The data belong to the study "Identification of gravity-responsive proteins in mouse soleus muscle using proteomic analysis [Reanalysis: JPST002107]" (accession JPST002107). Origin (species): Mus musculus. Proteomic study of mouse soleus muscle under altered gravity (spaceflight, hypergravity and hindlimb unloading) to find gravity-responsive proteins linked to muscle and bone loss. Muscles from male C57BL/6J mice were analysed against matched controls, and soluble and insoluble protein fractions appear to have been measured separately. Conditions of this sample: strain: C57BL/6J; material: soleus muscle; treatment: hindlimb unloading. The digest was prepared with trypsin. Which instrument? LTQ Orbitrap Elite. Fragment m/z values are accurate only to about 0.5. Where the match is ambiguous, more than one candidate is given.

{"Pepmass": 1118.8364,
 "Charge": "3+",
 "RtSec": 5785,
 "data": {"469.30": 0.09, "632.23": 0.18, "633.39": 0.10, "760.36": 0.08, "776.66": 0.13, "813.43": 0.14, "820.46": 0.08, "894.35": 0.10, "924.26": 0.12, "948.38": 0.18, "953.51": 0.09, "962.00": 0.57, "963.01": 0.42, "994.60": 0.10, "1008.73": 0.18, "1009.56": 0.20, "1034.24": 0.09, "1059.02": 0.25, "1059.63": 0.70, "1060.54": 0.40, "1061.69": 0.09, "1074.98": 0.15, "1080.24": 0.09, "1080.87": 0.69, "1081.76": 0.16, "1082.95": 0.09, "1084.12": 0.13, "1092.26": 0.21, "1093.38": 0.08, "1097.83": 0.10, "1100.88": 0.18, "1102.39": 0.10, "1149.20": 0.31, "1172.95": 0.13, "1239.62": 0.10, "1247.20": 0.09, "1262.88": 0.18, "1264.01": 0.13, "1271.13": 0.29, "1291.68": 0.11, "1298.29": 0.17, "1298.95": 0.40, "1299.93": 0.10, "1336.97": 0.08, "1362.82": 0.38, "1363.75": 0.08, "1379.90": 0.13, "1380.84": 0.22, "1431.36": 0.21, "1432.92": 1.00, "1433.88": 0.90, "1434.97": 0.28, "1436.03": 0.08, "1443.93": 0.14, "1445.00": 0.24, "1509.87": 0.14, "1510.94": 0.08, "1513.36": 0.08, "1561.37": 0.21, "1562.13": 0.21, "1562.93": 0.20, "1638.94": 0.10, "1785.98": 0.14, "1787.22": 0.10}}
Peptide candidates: {"DSEHYKAYEDAAEEFHPYIPFFATFDSK": 0.99}
Modified residues: none
Elemental formula: C157H208N34O49
Error: +1.3 ppm
Matched intensity: 49%
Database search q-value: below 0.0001
From protein: Calsequestrin-1 (Casq1, O09165)
Protein positions: 190-217
Species: Mus musculus
Assigned peaks: {"b4": 469.30, "b5": 632.23, "b5 isotope": 633.39, "b6": 760.36, "b7-H2O": 813.43, "b16 2+": 962.00, "b8": 994.60, "y25 3+": 1008.73, "y18 2+": 1059.02, "y9": 1059.63, "y9 isotope": 1060.54, "y27 3+": 1080.87, "b18 2+": 1092.26, "y21 2+": 1262.88, "b11-H2O": 1291.68, "y22 2+": 1298.29, "b23 2+": 1379.90, "y12": 1432.92, "y12 isotope": 1433.88, "y24 2+": 1443.93, "b26 2+": 1561.37}